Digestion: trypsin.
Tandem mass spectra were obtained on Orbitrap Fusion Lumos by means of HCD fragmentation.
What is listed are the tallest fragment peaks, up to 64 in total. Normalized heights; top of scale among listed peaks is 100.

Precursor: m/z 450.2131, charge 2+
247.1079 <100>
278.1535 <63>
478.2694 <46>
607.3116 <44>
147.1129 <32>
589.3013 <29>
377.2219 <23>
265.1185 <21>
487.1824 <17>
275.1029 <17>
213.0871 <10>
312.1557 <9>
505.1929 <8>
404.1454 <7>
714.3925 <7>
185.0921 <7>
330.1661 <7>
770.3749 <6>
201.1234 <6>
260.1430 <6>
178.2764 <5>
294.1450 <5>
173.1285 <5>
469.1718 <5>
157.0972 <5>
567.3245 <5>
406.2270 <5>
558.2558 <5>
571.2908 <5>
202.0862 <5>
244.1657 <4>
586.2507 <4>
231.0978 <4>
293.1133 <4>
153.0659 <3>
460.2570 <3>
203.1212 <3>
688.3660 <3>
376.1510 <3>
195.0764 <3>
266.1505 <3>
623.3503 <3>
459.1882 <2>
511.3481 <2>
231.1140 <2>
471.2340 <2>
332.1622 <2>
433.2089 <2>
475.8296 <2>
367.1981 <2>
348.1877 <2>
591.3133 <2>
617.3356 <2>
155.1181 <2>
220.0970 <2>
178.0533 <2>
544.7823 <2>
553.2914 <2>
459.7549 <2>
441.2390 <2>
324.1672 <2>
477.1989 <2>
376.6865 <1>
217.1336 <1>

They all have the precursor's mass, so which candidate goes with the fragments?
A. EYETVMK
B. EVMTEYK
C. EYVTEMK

A

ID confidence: firm
Peaks accounted for:
mz,ion
278.1535,y2
478.2694,y4
607.3116,y5
147.1129,y1
589.3013,y5-18
377.2219,y3
265.1185,a2
275.1029,b2-18
213.0871,int. ET-18
312.1557,int. ETV-18
505.1929,b4-18
404.1454,b3-18
330.1661,int. ETV
770.3749,y6
201.1234,int. TV
260.1430,y2-18
173.1285,int. TV-28
231.0978,int. ET
293.1133,b2
460.2570,y4-18
203.1212,int. VM-28
231.1140,int. VM
332.1622,int. TVM
376.6865,y6-18^2